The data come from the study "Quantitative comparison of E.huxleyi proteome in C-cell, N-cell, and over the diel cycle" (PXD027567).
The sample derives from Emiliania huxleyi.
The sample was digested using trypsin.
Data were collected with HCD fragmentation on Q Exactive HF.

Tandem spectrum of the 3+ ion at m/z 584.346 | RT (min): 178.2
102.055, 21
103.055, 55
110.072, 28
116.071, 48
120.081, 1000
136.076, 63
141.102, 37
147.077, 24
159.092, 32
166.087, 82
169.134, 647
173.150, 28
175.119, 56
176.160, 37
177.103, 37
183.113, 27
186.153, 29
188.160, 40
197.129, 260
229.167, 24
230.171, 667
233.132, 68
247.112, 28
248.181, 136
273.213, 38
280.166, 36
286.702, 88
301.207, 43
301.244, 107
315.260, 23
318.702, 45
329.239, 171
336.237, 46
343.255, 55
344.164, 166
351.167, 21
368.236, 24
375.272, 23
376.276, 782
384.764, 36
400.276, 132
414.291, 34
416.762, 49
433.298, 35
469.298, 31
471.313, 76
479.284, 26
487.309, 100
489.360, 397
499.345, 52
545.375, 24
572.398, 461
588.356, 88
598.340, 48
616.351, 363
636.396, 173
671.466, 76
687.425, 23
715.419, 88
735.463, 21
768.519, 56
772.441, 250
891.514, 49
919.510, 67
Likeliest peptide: (+229.16)-VASEVGFPVM(+15.99)IK(+229.16) (prob. 99%)
PTMs: a TMT 6/10/11-plex tag on the N-terminus, oxidation on M10 and a TMT 6/10/11-plex tag on K12 | Chemical formula: C75[13C]8H137N15[15N]2O21S | Calculated monoisotopic mass: 1750.0105 Da | Matched intensity: 83% | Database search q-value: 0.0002
Fragment ions:
immonium E	102.055
immonium F	120.081
int(PV-CO)	169.134
int(PV)	197.129
tag ion	230.171
int(VM(+15.99))	247.112
y3-CH4SO^2	286.702
a1	301.244
y3^2	318.702
b1	329.239
y4-CH4SO^2	336.237
int(PVM(+15.99))	344.164
y4^2	368.236
y1	376.276
y5-CH4SO^2	384.764
b2	400.276
y5^2	416.762
b3-H2O	469.298
b3	487.309
y2	489.360
y3-CH4SO	572.398
a4	588.356
b4-H2O	598.340
b4	616.351
y3	636.396
y4-CH4SO	671.466
a5	687.425
b5	715.419
y4	735.463
y5-CH4SO	768.519
b6	772.441
a7	891.514
b7	919.510